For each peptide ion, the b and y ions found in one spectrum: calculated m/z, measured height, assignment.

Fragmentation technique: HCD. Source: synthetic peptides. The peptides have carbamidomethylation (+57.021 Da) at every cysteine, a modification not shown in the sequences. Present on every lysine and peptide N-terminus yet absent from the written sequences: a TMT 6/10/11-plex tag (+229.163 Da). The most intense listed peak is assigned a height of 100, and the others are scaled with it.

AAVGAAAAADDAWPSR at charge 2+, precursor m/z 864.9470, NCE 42
175.119 : 44 "y1+"
262.151 : 4 "y2+"
301.207 : 90 "b1+"
359.204 : 45 "y3+"
372.244 : 100 "b2+"
471.313 : 31 "b3+"
528.334 : 29 "b4+"
545.283 : 12 "y4+"
599.371 : 29 "b5+"
616.320 : 80 "y5+"
670.409 : 25 "b6+"
731.347 : 26 "y6+"
741.446 : 16 "b7+"
812.483 : 7 "b8+"
846.374 : 2 "y7+"
883.520 : 2 "b9+"
917.411 : 1 "y8+"
988.448 : 2 "y9+"
998.547 : 3 "b10+"
1059.485 : 2 "y10+"
1113.574 : 9 "b11+"
1130.522 : 2 "y11+"
1184.611 : 2 "b12+"
1201.560 : 2 "y12+"
1258.581 : 6 "y13+"
1357.650 : 2 "y14+"
1428.687 : 2 "y15+"

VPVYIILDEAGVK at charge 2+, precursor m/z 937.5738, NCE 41
329.239 : 100 "b1+"
376.276 : 56 "y1+"
426.291 : 11 "b2+"
475.344 : 12 "y2+"
525.360 : 21 "b3+"
532.366 : 34 "y3+"
603.403 : 26 "y4+"
688.423 : 29 "b4+"
732.445 : 28 "y5+"
801.507 : 18 "b5+"
847.472 : 18 "y6+"
914.591 : 8 "b6+"
960.556 : 19 "y7+"
1027.675 : 2 "b7+"
1073.640 : 13 "y8+"
1142.702 : 4 "b8+"
1186.724 : 5 "y9+"
1271.745 : 2 "b9+"
1349.788 : 3 "y10+"
1545.909 : 5 "y12+"

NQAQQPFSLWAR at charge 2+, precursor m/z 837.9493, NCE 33
175.119 : 59 "y1+"
246.156 : 14 "y2+"
344.213 : 44 "b1+"
432.235 : 16 "y3+"
472.272 : 43 "b2+"
543.309 : 34 "b3+"
545.319 : 8 "y4+"
632.352 : 12 "y5+"
671.367 : 64 "b4+"
799.426 : 100 "b5+"
876.473 : 69 "y7+"
1004.531 : 29 "y8+"
1043.547 : 11 "b7+"
1130.579 : 11 "b8+"
1132.590 : 25 "y9+"
1203.627 : 29 "y10+"
1243.663 : 13 "b9+"
1331.686 : 22 "y11+"
1429.743 : 8 "b10+"

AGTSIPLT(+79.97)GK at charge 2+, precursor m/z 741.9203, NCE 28
301.207 : 16 "b1+"
358.229 : 7 "b2+"
376.276 : 25 "y1+"
433.297 : 86 "y2+"
459.276 : 14 "b3+"
546.308 : 37 "b4+"
659.393 : 100 "b5+"
756.445 : 2 "b6+"
824.448 : 22 "y5+"
869.529 : 8 "b7+"
937.532 : 2 "y6+"
1125.612 : 1 "y8+"

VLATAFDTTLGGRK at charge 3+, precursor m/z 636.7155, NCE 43
266.692 : 1 "y2++"
295.203 : 2 "y3++"
323.714 : 8 "y4++"
329.239 : 100 "b1+"
376.276 : 49 "y1+"
380.256 : 9 "y5++"
430.779 : 8 "y6++"
442.323 : 57 "b2+"
481.303 : 97 "y7++"
513.360 : 49 "b3+"
532.377 : 1 "y2+"
538.817 : 5 "y8++"
589.398 : 2 "y3+"
612.351 : 6 "y9++"
614.407 : 43 "b4+"
646.420 : 12 "y4+"
647.869 : 8 "y10++"
685.445 : 50 "b5+"
698.393 : 13 "y11++"
733.912 : 14 "y12++"
759.504 : 6 "y5+"
766.935 : 3 "b13++"
790.454 : 20 "y13++"
832.513 : 9 "b6+"
860.552 : 7 "y6+"
947.540 : 22 "b7+"
961.599 : 17 "y7+"
1048.588 : 2 "b8+"
1076.626 : 8 "y8+"
1223.695 : 10 "y9+"
1294.732 : 7 "y10+"
1395.779 : 6 "y11+"
1466.816 : 4 "y12+"
1579.901 : 2 "y13+"

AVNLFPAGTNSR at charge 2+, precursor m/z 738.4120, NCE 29
175.119 : 19 "y1+"
301.207 : 46 "b1+"
400.276 : 38 "b2+"
514.319 : 33 "b3+"
627.403 : 48 "b4+"
702.353 : 85 "y7+"
774.471 : 100 "b5+"
849.421 : 47 "y8+"
942.561 : 12 "b7+"
962.505 : 20 "y9+"
1076.548 : 47 "y10+"
1100.630 : 8 "b9+"
1175.617 : 39 "y11+"
1301.705 : 9 "b11+"

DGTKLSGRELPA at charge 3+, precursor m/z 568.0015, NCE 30
187.108 : 96 "y2+"
345.197 : 47 "b1+"
430.766 : 16 "b4++"
487.308 : 24 "b5++"
530.824 : 11 "b6++"
559.335 : 11 "b7++"
600.369 : 7 "y9++"
642.357 : 7 "y6+"
679.404 : 100 "y11++"
701.906 : 11 "b9++"
729.389 : 13 "y7+"
758.448 : 16 "b10++"

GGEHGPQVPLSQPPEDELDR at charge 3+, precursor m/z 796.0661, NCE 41
175.119 : 33 "y1+"
287.192 : 2 "b1+"
290.146 : 3 "y2+"
305.661 : 39 "b4++"
334.172 : 68 "b5++"
344.213 : 5 "b2+"
382.698 : 27 "b6++"
403.230 : 10 "y3+"
437.201 : 7 "y7++"
446.727 : 100 "b7++"
473.256 : 61 "b3+"
485.727 : 7 "y8++"
496.262 : 20 "b8++"
532.273 : 33 "y4+"
610.315 : 50 "b4+"
647.299 : 14 "y5+"
667.336 : 47 "b5+"
764.389 : 2 "b6+"
776.342 : 5 "y6+"
873.395 : 17 "y7+"
892.447 : 17 "b7+"
970.448 : 33 "y8+"
991.516 : 5 "b8+"
1185.538 : 9 "y10+"
1298.622 : 3 "y11+"
1395.675 : 14 "y12+"